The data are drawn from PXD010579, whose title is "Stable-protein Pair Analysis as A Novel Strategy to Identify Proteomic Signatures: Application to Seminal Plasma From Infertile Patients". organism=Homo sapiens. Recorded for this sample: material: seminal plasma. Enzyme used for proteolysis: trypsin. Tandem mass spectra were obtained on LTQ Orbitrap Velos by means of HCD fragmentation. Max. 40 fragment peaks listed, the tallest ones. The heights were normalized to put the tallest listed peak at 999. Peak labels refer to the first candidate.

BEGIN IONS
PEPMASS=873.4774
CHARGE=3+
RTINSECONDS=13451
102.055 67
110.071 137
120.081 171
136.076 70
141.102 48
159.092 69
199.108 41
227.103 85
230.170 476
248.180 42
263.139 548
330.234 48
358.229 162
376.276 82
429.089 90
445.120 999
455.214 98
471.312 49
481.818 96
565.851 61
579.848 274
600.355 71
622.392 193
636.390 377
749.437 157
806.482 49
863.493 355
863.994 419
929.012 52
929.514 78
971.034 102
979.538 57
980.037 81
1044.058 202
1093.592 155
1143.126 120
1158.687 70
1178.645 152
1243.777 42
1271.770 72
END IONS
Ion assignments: 263.139 [y(2) +PF], 358.229 [b(1) +(+229.16)-Q], 471.312 [b(2) +L], 600.355 [b(3) +E], 1158.687 [b(6) +SNK(+229.16)], 579.848 [b(6)++], 1271.770 [b(7) +I], 636.390 [b(7)++], 749.437 [b(9)++ +PE], 863.493 [b(11)++ +LD], 929.012 [b(12)++ +M], 979.538 [b(13)++ +T], 1044.058 [b(14)++ +E], 1093.592 [b(15)++ +V], 1143.126 [b(16)++ +V], 1178.645 [b(17)++ +A], 330.234 [a(1)], 1243.777 [a(7)], 199.108 [int(PE-CO)], 227.103 [int(PE)], 455.214 [int(PELD)], 102.055 [Imm-E], 120.081 [Imm-F], 230.170 [cleaved tag], 863.994 [b(11)++ 13C], 929.514 [b(12)++ 13C], 980.037 [b(13)++ 13C]
Interpretation: (+229.16)-QLESNK(+229.16)IPELDMTEVVAPF (very high, 99%)
Modifications: a TMT 6/10/11-plex tag on the N-terminus and a TMT 6/10/11-plex tag on K6 | Precursor mass error: +0.9 ppm | Source protein: Prosaposin (PSAP, P07602) | Neutral mass: 2617.410 Da | Peptide ends: one end was not made by the enzyme